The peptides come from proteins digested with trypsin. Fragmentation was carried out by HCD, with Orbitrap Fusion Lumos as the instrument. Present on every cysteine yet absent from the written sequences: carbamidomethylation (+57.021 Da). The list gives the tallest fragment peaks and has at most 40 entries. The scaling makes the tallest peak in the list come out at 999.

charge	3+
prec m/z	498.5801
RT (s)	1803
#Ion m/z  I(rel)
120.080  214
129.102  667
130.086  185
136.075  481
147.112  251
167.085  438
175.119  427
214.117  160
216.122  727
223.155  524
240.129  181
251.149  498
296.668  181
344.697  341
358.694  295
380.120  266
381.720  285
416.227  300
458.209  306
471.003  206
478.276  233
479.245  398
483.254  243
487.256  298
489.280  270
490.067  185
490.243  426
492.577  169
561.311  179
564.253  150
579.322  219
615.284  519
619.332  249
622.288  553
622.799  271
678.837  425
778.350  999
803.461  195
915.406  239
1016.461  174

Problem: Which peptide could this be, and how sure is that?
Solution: HLVQTHYYNYR [almost certain]

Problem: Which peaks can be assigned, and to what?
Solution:
136.075 → imm(Y)
175.119 → y(1)
223.155 → a(2)
251.149 → b(2)
358.694 → b(6)++
458.209 → y(6)++
478.276 → b(4)
492.577 → p-H2O+++
561.311 → b(5)-H2O
564.253 → y(8)-NH3++
579.322 → b(5)
615.284 → y(4)
622.288 → y(9)++
678.837 → y(10)++
778.350 → y(5)
915.406 → y(6)
1016.461 → y(7)

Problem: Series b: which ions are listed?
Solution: b2, b4, b5 and b6.

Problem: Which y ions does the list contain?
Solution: y1, y4, y5, y6, y7, y9 and y10.

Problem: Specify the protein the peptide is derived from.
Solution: Ribonuclease P protein subunit p40 (RPP40, O75818), residues 31 to 41.